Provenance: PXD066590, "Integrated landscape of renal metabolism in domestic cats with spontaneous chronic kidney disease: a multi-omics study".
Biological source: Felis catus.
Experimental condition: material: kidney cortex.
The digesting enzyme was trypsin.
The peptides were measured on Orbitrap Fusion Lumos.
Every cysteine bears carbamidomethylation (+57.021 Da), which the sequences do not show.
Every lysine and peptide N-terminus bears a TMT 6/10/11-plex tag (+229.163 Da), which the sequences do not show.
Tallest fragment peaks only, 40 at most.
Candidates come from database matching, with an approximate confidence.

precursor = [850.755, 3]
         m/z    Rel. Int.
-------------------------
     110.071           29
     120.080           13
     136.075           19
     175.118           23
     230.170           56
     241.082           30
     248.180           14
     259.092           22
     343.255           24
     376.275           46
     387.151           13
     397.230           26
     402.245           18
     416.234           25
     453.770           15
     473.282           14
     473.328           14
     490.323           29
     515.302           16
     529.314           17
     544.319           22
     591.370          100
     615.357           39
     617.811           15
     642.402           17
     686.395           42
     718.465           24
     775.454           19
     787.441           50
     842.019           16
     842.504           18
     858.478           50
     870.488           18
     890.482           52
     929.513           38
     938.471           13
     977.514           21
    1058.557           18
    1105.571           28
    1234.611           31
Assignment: LFTPSDSQEEEEAATAAAAGGLR
Estimated confidence: 0.99
Other possibilities: n/a
Mods: only the fixed ones | Calculated monoisotopic mass: 2549.2448 Da | Bonds covered: 18 of 22 | Protein's organism: Felis catus | Precursor neutral mass: 2549.243 Da | Order not fixed by the main ion series: P4-S5, G20-L22
Peaks accounted for:
591.370	b3
230.170	intact tag
890.482	b6
787.441	y9
858.478	y10
686.395	y8
615.357	y7
929.513	y11
1234.611	b9
241.082	EE-H2O internal
490.323	b2
1105.571	b8
343.255	b1
175.118	y1
544.319	y6
259.092	EE internal
977.514	b7
775.454	b5
402.245	y4
1058.557	y12
473.282	y5
387.151	QEE internal
120.080	F immonium